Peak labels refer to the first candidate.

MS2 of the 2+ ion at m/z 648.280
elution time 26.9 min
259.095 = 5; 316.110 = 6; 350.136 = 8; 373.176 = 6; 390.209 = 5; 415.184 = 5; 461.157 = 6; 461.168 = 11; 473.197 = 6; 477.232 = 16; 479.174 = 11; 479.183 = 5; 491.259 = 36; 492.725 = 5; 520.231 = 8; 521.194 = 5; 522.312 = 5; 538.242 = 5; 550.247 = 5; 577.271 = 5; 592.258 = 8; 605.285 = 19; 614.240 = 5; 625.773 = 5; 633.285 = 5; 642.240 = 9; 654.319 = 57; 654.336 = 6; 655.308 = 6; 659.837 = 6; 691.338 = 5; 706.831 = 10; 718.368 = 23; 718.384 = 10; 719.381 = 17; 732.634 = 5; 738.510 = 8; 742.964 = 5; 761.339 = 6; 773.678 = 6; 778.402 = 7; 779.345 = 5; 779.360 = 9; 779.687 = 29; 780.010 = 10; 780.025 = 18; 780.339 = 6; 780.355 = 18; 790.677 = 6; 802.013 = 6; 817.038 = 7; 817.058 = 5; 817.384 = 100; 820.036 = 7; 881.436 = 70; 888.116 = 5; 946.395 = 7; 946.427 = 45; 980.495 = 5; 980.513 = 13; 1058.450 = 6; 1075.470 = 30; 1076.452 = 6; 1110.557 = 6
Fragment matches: 390.21 y3; 491.26 y4; 654.32 y5; 817.38 y6; 946.43 y7; 1075.47 y8; 538.24 y8++; 350.14 b3; 479.17 b4; 642.24 b5; 1058.45 y8-NH3; 461.17 b4-H2O; 259.10 int EE
Candidate: GYEEYYTQSR [0.99]
Modified residues: none
Theoretical neutral mass: 1294.5466 Da
Share of listed intensity explained: 40%
Bonds covered: 6 of 9
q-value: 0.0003
Measured neutral mass: 1294.545 Da
Stretches of unproven order: G1-Y2, Q8-R10

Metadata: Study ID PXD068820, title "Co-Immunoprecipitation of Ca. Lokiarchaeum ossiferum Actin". Species of origin: Candidatus Lokiarchaeum ossiferum. Conditions of this sample: material: formaldehyde-crosslinked cell lysate; treatment: anti-Lokiactin antibody pull-down; extract: immunoprecipitation, on-bead digest. The protease used was trypsin. The experiment used timsTOF HT as its mass spectrometer.